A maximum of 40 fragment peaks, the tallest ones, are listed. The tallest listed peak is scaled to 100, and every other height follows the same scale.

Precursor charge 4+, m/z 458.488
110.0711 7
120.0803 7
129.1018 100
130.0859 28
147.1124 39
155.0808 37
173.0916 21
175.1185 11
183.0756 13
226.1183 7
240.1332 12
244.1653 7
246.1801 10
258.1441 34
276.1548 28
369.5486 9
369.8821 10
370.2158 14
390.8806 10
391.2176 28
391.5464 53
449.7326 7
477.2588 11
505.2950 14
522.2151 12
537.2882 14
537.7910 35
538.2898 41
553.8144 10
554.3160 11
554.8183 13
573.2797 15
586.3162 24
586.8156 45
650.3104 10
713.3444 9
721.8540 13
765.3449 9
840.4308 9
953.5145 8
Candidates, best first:
* IKRPANSGELDKMDEK, 90%
Modified residues: none
Species: Homo sapiens
Order not shown by the fragments: K2-E9, M13-D14
Marked peaks: 129.1018 = y1-H2O; 130.0859 = y1-NH3; 147.1124 = y1; 258.1441 = y2-H2O; 276.1548 = y2; 477.2588 = b9++; 522.2151 = y4; 573.2797 = y15+++; 650.3104 = y5; 765.3449 = y6; 953.5145 = b9

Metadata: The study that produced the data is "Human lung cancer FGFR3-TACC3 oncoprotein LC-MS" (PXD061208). Species sampled: Homo sapiens. Proteins were cut into peptides with trypsin. Instrument used: Orbitrap Exploris 480. Fragmentation used: HCD.